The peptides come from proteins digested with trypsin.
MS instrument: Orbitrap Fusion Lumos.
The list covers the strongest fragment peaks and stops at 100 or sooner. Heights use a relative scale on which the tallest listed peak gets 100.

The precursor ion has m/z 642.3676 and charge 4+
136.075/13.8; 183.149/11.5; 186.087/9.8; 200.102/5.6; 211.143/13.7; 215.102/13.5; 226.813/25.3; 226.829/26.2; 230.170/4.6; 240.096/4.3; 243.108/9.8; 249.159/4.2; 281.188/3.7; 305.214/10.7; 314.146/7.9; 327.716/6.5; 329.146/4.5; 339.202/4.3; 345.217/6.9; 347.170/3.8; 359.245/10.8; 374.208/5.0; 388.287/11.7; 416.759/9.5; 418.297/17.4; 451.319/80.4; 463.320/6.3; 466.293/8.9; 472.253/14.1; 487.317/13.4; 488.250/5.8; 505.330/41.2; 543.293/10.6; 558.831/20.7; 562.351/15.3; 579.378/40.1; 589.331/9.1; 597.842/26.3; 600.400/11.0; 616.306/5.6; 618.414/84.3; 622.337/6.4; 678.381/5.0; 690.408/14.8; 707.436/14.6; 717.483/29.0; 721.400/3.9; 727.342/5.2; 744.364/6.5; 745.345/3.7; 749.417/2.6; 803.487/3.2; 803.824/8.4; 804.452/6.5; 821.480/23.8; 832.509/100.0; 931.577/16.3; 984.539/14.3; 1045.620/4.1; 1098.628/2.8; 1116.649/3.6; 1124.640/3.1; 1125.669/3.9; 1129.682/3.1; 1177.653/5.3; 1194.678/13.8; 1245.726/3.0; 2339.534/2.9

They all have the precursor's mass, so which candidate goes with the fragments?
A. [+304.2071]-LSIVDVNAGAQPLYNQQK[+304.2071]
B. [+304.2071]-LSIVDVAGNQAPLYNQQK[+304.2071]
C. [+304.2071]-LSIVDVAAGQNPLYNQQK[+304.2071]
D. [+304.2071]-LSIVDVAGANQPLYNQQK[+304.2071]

Answer: A
A count of matched b and y ions gives 15 for A, 13 for B, 13 for C and 13 for D.

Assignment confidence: 0.99
Annotated peaks: 136.075 imm(Y) | 183.149 int(PL-CO) | 186.087 int(NA) | 200.102 int(AQ) | 211.143 int(PL) | 215.102 int(VD) | 243.108 int(NQ) | 305.214 tag ion | 314.146 int(NAGA) | 329.146 int(DVN) | 339.202 int(QPL) | 374.208 int(PLY) | 418.297 b(1) | 451.319 y(1) | 487.317 b(2)-H2O | 488.250 int(PLYN) | 505.330 b(2) | 562.351 y(2)-NH3 | 579.378 y(2) | 589.331 y(7)-NH3++ | 597.842 y(7)++ | 600.400 b(3)-H2O | 616.306 int(PLYNQ) | 618.414 b(3) | 690.408 y(3)-NH3 | 707.436 y(3) | 717.483 b(4) | 744.364 int(PLYNQQ) | 804.452 y(4)-NH3 | 821.480 y(4) | 832.509 b(5) | 931.577 b(6) | 984.539 y(5) | 1045.620 b(7) | 1116.649 b(8) | 1177.653 y(7)-NH3 | 1194.678 y(7)